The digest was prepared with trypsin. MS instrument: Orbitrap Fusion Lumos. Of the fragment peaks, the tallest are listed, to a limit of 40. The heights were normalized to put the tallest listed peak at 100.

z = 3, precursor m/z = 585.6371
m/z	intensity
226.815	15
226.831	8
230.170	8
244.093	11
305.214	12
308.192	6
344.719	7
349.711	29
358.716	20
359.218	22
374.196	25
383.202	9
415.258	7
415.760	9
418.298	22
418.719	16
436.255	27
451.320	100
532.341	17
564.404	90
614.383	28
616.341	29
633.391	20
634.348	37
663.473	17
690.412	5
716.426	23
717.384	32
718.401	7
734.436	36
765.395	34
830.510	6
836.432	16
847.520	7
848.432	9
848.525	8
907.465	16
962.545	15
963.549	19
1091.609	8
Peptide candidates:
1. (tmtpro)-MPTMAAMCYK(tmtpro), secure
Modifications: a TMTpro tag on the N-terminus and a TMTpro tag on K10; Bond coverage: 7 of 9; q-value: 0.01; Order not shown by the fragments: P2-T3, M7-C8
Peak identities:
mz,ion
451.32,y1
614.38,y2
848.43,y4
436.26,b1
634.35,b3
765.40,b4
836.43,b5
907.47,b6
616.34,b3-H2O
305.21,tag ion